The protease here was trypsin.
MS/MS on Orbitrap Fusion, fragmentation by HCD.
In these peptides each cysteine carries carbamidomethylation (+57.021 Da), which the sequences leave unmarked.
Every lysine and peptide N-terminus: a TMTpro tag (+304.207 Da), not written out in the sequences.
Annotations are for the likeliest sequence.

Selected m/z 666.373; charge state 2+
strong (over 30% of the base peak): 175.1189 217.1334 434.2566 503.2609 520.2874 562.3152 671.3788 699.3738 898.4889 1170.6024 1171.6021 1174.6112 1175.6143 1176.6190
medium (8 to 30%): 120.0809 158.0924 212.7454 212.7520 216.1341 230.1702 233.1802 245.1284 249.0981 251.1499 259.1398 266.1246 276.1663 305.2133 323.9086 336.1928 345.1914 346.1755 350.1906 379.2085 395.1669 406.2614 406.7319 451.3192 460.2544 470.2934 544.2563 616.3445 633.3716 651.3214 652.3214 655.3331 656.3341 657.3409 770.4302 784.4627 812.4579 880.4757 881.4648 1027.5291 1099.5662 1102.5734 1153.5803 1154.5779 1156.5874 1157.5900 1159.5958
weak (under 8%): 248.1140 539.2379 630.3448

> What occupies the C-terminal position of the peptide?
R, arginine.

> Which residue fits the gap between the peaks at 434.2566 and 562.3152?
The gap equals 128.0586 and corresponds to glutamine (Q), which has a residue mass of 128.0586.

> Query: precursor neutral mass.
1330.731 Da, where the mass equals 2 times (m/z − 1.00728).

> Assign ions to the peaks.
y1 = 175.12 | y2 = 276.17 | y4 = 520.29 | y5 = 633.37 | y6 = 770.43 | y7 = 898.49 | b1 = 434.26 | b2 = 562.32 | b3 = 699.37 | b4 = 812.46 | b4++ = 406.73 | y1-NH3 = 158.09 | y2-NH3 = 259.14 | y4-NH3 = 503.26 | y5-NH3 = 616.34 | y7-H2O = 880.48 | y7-NH3 = 881.46 | a1 = 406.26 | a3 = 671.38 | a4 = 784.46 | internal-PF-CO = 217.13 | internal-PF = 245.13 | internal-HL = 251.15 | internal-QH = 266.12 | internal-PFT = 346.18 | internal-QHL = 379.21 | imm. F = 120.08 | tag ion = 305.21

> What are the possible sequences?
EQHLPFTR
Reliability: 99%

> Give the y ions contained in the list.
y1, y2, y4, y5, y6 and y7.

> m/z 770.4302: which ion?
m/z 770.4302: y6, the last 6 residues (HLPFTR), charge 1+.